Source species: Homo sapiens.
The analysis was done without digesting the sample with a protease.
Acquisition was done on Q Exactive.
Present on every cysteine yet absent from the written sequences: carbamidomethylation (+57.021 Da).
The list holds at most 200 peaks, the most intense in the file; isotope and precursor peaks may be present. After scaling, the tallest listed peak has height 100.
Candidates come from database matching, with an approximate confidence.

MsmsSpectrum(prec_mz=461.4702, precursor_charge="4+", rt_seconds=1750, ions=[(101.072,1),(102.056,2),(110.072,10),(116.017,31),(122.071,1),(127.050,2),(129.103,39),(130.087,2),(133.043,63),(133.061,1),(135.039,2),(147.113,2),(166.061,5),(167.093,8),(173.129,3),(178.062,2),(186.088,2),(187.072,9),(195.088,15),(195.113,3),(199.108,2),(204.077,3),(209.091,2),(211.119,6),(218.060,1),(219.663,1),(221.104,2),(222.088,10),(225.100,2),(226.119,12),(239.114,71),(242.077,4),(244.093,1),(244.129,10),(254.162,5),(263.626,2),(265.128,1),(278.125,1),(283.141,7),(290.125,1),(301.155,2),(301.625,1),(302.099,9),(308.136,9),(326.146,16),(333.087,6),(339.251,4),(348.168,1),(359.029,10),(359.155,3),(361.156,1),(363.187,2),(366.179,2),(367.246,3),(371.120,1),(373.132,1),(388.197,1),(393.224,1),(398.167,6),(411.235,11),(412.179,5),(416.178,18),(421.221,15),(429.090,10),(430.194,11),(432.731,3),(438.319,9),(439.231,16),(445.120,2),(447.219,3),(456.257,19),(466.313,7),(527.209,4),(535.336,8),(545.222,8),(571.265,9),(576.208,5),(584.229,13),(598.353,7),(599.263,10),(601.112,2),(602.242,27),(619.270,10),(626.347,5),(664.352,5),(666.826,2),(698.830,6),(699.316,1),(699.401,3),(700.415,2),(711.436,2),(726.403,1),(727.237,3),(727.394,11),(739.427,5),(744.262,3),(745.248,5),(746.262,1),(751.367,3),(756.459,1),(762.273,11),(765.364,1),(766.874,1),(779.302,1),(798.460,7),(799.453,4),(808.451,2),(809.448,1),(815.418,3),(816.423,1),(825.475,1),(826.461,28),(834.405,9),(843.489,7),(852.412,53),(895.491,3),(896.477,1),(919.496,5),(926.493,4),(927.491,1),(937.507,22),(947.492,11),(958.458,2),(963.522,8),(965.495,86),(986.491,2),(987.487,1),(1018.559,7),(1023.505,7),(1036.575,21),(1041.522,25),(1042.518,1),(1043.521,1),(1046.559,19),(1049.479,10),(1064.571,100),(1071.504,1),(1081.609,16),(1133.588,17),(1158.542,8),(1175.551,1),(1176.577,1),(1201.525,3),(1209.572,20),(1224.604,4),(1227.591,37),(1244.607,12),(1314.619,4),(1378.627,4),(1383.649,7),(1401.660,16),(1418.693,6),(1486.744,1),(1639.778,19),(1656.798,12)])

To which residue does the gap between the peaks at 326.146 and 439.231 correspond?
The observed gap, 113.085, agrees with the residue mass of leucine or isoleucine (L/I), 113.084.

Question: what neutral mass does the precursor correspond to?
Take the m/z, subtract 1.00728, multiply what remains by 4, and you get 1841.852 Da.

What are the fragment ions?
1064.571 (b9+) | 965.495 (b8+) | 239.114 (b2+) | 133.043 (Imm-C(cam)) | 852.412 (b7+) | 1227.591 (y11-NH3+) | 602.242 (y6-NH3+) | 937.507 (a8+) | 1036.575 (a9+) | 1639.778 (b14+) | 1046.559 (b9-H2O+) | 416.178 (int. GDKD) | 326.146 (b3+) | 439.231 (b4+) | 421.221 (b4-H2O+) | 1244.607 (y11+) | 430.194 (y4-NH3+) | 762.273 (y7-NH3+) | 947.492 (b8-H2O+) | 411.235 (a4+) | 110.072 (Imm-H) | 244.129 (int. DK) | 619.270 (y6+) | 599.263 (b5+) | 308.136 (b3-H2O+) | 834.405 (b7-H2O+) | 187.072 (y2-NH3+) | 571.265 (a5+) | 302.099 (y3-NH3+) | 545.222 (y5-NH3+) | 466.313 (int. PRLV) | 211.119 (a2+) | 333.087 (int. CGD) | 698.830 (b12++) | 626.347 (int. PRLVC) | 254.162 (int. PR) | 1378.627 (b12-H2O+) | 1224.604 (b10+) | 447.219 (y4+) | 367.246 (int. PRL) | 359.155 (int. DKD) | 221.104 (b2-H2O+) | 225.100 (int. HS) | 186.088 (y2-H2O+) | 244.093 (int. DQ) | 218.060 (int. CG) | 779.302 (y7+) | 301.625 (y6-NH3++) | 101.072 (Imm-Q) | 361.156 (int. SLC)

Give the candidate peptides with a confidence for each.
THSLCPRLVCGDKDQG
Match confidence: 99%